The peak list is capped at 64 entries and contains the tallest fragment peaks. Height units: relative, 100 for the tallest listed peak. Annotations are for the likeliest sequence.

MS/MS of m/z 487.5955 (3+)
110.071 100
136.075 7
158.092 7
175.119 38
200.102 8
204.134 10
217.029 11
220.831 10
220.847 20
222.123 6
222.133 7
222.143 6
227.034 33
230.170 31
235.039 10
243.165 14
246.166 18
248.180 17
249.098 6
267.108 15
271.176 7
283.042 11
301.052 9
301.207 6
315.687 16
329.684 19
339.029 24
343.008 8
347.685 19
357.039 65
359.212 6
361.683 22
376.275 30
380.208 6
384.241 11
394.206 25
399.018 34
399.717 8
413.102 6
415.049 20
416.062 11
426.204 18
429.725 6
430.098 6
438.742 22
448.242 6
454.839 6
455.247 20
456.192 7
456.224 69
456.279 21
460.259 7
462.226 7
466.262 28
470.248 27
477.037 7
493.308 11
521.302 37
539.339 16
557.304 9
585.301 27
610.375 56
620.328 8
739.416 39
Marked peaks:
- 376.275: y1 +K(tmt)
- 539.339: y2 +Y
- 610.375: y3 +A
- 739.416: y4 +E
- 438.742: y5++ +H
- 301.207: b1 +(tmt)-A
- 448.242: b2 +M(ox)
- 585.301: b3 +H
- 361.683: b4++ +H
- 426.204: b5++ +E
- 384.241: b2-CH4SO
- 521.302: b3-CH4SO
- 557.304: a3
- 466.262: precursor-CH4SO+++
- 110.071: immonium H
- 136.075: immonium Y
- 230.170: intact tag
Possible peptides:
* (tmt)-AM(ox)HHEAYK(tmt)	99%
PTMs: a TMT 6/10/11-plex tag on the N-terminus, oxidation on M2 and a TMT 6/10/11-plex tag on K8; Precursor error: -0.1 ppm; Matched intensity: 39%; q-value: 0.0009; Protein: OmpA-like domain-containing protein (DQK91_12675, A0A6P1ZG84); Taxon: Oceanidesulfovibrio marinus; Cleavage: one end was not made by the enzyme

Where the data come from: The sample was sourced from Oceanidesulfovibrio marinus. Sample details: run type: fraction series; strain: CS1; material: cells. The digest was prepared with trypsin. Measured on Q Exactive Plus (HCD).